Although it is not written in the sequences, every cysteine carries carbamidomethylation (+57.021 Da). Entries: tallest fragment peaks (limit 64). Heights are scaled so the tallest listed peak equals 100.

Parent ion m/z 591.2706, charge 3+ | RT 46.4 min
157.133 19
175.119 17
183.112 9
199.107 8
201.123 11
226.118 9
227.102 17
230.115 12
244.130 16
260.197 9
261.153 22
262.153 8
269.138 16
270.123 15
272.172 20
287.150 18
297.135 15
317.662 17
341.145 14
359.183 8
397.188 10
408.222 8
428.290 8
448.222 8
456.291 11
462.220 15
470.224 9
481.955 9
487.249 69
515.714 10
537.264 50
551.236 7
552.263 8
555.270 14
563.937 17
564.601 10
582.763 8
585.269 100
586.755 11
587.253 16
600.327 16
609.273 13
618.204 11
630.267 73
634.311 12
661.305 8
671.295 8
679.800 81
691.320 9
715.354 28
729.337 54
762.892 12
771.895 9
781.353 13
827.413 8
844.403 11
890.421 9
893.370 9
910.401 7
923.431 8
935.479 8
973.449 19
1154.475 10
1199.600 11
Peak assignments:
261.153: y2 +NK
487.249: y4 +PE
244.130: y4++
600.327: y5 +L
715.354: y6 +D
844.403: y7 +E
973.449: y8 +E
609.273: y10++ +PM[Oxidation]
555.270: b5
470.224: y4-NH3
408.222: b4-H2O
537.264: b5-H2O
269.138: b5-H2O++
634.311: b6-H2O
317.662: b6-H2O++
781.353: b7-H2O
910.401: b8-H2O
1154.475: b10-H2O
585.269: precursor-H2O+++
199.107: internal-PE-CO
227.102: internal-PE
341.145: internal-PEN
618.204: internal-PM[Oxidation]EED
Peptide matches:
* EAKPEPM[Oxidation]EEDLPENK, high, 99%
Modifications: oxidation on M7; Monoisotopic mass: 1770.7982 Da; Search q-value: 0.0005; Observed mass: 1770.790 Da; Order not fixed by the main ion series: E1-E5, P6-M7, P12-E13, N14-K15

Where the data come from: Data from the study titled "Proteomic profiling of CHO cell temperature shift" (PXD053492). The analysed material came from Cricetulus griseus. Cells were lysed in RIPA buffer with sonication, then digested with trypsin by semi-automated SP3. Peptides were separated by nano C18 reversed-phase LC with a 150 min gradient and analysed by Orbitrap DDA (top 20 HCD) in positive mode. The peptides result from digestion with trypsin. The instrument was Orbitrap Eclipse, and the fragmentation method was HCD.